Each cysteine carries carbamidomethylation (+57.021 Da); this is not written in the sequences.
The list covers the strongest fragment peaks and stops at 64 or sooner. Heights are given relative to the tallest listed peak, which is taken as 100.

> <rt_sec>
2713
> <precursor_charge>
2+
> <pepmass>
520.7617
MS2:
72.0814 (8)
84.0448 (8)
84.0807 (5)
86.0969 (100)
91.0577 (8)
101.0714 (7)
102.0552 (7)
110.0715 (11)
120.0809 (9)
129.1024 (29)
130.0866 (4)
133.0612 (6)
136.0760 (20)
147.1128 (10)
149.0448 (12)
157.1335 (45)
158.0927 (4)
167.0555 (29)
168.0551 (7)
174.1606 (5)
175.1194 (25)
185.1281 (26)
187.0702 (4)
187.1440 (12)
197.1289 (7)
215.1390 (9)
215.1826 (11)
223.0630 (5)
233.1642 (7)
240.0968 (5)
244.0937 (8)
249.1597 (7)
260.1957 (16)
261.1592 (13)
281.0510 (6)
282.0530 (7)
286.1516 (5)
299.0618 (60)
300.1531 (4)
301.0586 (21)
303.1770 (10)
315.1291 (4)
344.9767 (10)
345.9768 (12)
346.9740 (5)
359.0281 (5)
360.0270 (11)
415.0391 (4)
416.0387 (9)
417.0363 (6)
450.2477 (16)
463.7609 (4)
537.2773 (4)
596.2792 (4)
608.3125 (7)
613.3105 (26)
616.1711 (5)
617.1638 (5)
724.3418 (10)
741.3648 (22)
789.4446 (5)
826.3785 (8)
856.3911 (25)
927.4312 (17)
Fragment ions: 175.1194 y1, 303.1770 y2, 450.2477 y3, 613.3105 y4, 741.3648 y5, 856.3911 y6, 927.4312 y7, 185.1281 b2, 300.1531 b3, 158.0927 y1-NH3, 286.1516 y2-NH3, 596.2792 y4-NH3, 724.3418 y5-NH3, 157.1335 a2, 187.0702 internal AD, 244.0937 internal DQ, 315.1291 internal ADQ, 84.0448 imm. Q-NH3, 86.0969 imm. L/I, 101.0714 imm. Q, 120.0809 imm. F, 136.0760 imm. Y
Proposed sequence: LADQYFQR
Chance of being right: 99%
Lower-ranked matches: -
Elemental formula: C47H69N13O14
Monoisotopic mass: 1039.5087 Da
Bonds covered: 7 of 7
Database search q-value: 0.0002

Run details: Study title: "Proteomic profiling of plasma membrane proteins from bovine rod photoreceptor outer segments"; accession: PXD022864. Organisms in this study: Bos taurus and Mus musculus. Experimental condition: material: retina serial section; section number: 1. Cleaved with trypsin. The instrument in this experiment was Q Exactive HF; ions were fragmented by HCD.